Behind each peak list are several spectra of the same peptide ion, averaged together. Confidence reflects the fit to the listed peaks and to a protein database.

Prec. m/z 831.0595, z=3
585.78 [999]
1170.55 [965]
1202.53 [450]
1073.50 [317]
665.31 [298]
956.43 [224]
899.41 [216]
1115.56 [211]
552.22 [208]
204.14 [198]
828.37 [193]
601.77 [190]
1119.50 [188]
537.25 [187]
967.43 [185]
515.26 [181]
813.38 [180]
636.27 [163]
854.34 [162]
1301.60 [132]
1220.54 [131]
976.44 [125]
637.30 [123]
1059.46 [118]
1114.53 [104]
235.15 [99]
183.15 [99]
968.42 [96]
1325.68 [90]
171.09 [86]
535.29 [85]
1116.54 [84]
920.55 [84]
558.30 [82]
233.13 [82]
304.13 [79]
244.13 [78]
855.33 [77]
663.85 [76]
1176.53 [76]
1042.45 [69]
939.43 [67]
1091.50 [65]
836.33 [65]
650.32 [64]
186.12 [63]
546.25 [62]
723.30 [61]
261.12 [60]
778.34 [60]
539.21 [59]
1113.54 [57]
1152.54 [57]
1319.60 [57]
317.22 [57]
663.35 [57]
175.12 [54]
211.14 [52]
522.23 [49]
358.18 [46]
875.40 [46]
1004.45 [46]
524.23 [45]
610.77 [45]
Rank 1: WESHIYAGYT[Methyl]VPPYYDSMIGK [90%]
Mods: methylation on T10; Calculated monoisotopic mass: 2490.1566 Da; Matched intensity: 40%; Protein's organism: Escherichia coli
What each peak is: {"y(2) +GK": 204.14, "y(3) +I": 317.22, "y(5) +SM": 535.29, "y(6) +D": 650.32, "y(7) +Y": 813.38, "y(8) +Y": 976.44, "y(9) +P": 1073.50, "y(9)^2": 537.25, "y(10) +P": 1170.55, "y(10)^2": 585.78, "y(2)-H2O": 186.12, "y(10)-H2O": 1152.54, "internal PPY": 358.18, "internal PYYD": 539.21, "internal PPYYD": 636.27, "internal PPYYDS": 723.30}

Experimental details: This sample is of Escherichia coli origin. Frag. method: HCD.